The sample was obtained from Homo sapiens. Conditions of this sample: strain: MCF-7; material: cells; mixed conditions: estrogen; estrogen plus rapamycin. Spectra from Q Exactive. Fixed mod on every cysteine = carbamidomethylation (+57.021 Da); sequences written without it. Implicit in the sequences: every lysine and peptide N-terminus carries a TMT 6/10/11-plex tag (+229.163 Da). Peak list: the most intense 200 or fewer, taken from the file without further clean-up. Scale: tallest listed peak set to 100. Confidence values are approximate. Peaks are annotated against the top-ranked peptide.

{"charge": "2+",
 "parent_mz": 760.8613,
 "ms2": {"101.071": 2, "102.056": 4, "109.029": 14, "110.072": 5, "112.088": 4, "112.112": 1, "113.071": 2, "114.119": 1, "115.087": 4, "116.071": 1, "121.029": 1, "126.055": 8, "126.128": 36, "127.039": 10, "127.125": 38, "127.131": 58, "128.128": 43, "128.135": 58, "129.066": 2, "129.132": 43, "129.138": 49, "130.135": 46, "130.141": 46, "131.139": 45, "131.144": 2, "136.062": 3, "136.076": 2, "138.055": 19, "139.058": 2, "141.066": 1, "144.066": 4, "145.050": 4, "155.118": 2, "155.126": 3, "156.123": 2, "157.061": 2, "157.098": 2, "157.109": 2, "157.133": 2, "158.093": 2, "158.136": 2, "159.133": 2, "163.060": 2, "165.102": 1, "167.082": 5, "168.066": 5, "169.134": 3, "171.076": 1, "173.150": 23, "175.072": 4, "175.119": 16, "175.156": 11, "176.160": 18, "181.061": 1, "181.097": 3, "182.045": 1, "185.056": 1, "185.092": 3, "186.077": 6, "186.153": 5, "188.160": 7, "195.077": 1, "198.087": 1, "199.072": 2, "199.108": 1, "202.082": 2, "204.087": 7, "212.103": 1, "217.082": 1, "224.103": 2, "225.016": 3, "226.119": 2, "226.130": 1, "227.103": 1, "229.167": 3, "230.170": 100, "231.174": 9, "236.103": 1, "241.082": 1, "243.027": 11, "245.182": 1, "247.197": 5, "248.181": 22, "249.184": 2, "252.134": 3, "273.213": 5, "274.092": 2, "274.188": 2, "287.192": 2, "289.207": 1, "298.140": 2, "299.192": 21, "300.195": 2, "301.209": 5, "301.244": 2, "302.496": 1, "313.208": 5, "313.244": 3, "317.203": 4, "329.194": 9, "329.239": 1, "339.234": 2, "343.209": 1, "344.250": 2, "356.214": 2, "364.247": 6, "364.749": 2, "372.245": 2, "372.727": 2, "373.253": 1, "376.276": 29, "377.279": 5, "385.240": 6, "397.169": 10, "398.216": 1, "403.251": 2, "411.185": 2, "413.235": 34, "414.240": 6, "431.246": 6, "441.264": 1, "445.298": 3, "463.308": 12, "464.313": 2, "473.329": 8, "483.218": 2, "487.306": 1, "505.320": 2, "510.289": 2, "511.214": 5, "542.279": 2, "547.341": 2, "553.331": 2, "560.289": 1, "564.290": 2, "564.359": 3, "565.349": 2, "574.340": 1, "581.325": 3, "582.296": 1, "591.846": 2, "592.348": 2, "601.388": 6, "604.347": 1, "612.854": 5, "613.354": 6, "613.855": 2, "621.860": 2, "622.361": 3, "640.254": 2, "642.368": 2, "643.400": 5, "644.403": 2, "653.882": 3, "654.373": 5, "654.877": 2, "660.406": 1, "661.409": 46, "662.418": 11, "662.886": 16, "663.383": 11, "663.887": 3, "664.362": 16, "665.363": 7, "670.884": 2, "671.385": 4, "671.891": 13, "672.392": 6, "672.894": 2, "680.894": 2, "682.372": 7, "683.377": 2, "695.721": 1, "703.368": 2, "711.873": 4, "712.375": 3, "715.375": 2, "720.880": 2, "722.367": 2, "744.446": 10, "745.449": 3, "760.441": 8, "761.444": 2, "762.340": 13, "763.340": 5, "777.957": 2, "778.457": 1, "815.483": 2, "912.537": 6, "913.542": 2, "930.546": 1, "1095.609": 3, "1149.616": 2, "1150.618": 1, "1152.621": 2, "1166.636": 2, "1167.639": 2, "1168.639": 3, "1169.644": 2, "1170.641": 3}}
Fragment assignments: 126.128 reporter ion, 127.125 reporter ion, 127.131 reporter ion, 128.128 reporter ion, 128.135 reporter ion, 129.132 reporter ion, 129.138 reporter ion, 130.135 reporter ion, 130.141 reporter ion, 131.139 reporter ion, 131.144 reporter ion, 230.170 tag ion, 231.174 tag ion isotope, 372.727 y5-H3PO4++, 376.276 y1, 377.279 y1 isotope, 397.169 b1, 413.235 b2-H3PO4, 414.240 b2-H3PO4 isotope, 445.298 y2-H2O, 463.308 y2, 464.313 y2 isotope, 483.218 a2, 510.289 b3-H3PO4, 511.214 b2, 564.359 y3, 581.325 b4-H3PO4, 643.400 y4-H2O, 644.403 y4-H2O isotope, 661.409 y4, 662.418 y4 isotope, 711.873 parent-H3PO4++, 712.375 parent-H3PO4++ isotope, 744.446 y5-H3PO4, 745.449 y5-H3PO4 isotope, 815.483 y6-H3PO4, 912.537 y7-H3PO4, 913.542 y7-H3PO4 isotope
Ranking: {"S(ph)NPAT(ph)PTSK": "high, 99%"}
Mods: phosphorylation on S1 and phosphorylation on T5
Theoretical neutral mass: 1519.7090 Da
Mass error: -0.7 ppm
Intensity explained: 56%
Backbone bonds with an ion: 6 of 8
Protein's organism: Homo sapiens
Precursor neutral mass: 1519.708 Da
Stretches of unproven order: P3-T5